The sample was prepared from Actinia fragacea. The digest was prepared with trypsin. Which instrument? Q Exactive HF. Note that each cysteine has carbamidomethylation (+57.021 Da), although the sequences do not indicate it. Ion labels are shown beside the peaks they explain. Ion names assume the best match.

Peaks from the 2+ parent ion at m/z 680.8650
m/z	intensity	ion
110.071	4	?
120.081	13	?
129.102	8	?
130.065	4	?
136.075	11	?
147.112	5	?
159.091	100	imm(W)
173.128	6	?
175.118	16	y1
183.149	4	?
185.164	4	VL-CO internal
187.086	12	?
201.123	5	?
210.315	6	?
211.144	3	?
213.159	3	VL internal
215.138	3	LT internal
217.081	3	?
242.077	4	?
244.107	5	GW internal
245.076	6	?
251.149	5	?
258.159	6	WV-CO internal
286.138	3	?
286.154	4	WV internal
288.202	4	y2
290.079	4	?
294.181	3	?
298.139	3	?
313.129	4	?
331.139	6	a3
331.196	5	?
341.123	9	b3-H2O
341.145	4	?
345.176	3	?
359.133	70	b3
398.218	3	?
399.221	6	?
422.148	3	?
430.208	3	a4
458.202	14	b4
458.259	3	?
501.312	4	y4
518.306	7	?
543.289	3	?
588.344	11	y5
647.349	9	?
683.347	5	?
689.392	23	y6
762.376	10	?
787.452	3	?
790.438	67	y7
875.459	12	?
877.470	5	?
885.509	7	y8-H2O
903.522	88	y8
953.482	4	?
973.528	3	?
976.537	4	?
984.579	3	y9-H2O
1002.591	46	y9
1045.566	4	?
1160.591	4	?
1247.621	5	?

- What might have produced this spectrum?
  1. DGWVLTTSNVIR (prob. 99%)